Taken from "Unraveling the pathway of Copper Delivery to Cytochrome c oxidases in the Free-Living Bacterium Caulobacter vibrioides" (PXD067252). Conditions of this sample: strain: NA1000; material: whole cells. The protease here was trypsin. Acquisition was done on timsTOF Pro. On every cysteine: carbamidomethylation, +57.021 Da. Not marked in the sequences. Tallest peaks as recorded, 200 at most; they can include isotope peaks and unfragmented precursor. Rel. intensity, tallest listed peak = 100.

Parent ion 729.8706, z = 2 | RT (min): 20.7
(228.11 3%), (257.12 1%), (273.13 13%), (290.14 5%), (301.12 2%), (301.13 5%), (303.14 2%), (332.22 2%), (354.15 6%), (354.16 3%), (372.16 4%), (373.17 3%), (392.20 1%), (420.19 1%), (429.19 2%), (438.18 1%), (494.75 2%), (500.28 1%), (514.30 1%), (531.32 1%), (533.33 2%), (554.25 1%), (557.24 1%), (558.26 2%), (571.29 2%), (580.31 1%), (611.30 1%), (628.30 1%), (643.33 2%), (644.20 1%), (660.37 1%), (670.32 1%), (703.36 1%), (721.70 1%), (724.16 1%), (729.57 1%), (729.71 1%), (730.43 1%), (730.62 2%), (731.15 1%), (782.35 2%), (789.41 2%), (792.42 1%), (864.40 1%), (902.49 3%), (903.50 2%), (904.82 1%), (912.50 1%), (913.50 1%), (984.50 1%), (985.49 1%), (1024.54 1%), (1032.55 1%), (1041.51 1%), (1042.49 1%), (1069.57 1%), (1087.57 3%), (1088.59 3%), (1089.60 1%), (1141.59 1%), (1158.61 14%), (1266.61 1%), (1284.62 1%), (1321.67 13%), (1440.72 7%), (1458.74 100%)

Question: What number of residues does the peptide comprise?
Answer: Residues: 12.

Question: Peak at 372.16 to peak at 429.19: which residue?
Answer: For a gap of 57.03, the match is glycine (G), with residue mass 57.02.

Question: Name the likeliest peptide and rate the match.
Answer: HYAGQIEELKDR, near certain

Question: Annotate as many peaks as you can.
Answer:
257.12	AGQ internal
273.13	a2
290.14	y2
301.13	b2
354.16	b3-H2O
372.16	b3
420.19	YAGQ internal
429.19	b4
514.30	y4-NH3
531.32	y4
557.24	b5
571.29	y10-NH3^2+
643.33	y5-NH3
660.37	y5
670.32	b6
782.35	b7-NH3
789.41	y6
902.49	y7
903.50	y7 isotope
1041.51	b9
1069.57	y9-H2O
1087.57	y9
1141.59	y10-NH3
1158.61	y10
1266.61	b11-H2O
1284.62	b11
1321.67	y11
1458.74	precursor